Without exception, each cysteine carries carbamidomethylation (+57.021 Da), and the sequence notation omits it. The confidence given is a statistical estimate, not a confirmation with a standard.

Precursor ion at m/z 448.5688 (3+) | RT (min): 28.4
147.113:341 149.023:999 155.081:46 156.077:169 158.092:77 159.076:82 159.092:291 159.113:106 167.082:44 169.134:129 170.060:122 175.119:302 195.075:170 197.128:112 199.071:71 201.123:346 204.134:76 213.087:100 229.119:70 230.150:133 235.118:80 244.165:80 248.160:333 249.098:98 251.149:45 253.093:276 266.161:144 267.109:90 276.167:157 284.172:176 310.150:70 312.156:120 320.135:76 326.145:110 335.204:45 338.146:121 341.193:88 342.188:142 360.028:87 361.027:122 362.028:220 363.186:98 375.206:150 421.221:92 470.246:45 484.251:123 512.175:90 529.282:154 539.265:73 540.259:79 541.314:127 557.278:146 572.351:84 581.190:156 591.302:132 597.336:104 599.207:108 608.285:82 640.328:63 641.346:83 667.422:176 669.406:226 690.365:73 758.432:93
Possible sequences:
- GQRQSPVDIDTK, probability 99%
Modifications: none
Formula: C55H94N18O21
Bond coverage: 8 of 11
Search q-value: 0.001
Order not shown by the fragments: G1-R3, D8-I9
What each peak is:
- 147.113: y1
- 248.160: y2
- 363.186: y3
- 591.302: y5
- 690.365: y6
- 342.188: b3
- 470.246: b4
- 557.278: b5
- 230.150: y2-H2O
- 539.265: b5-H2O
- 158.092: a2
- 529.282: a5

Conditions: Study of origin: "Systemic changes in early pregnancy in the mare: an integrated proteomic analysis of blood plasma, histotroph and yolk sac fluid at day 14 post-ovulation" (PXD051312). The specimen is from Equus caballus. Protease: trypsin. Fragmented using HCD.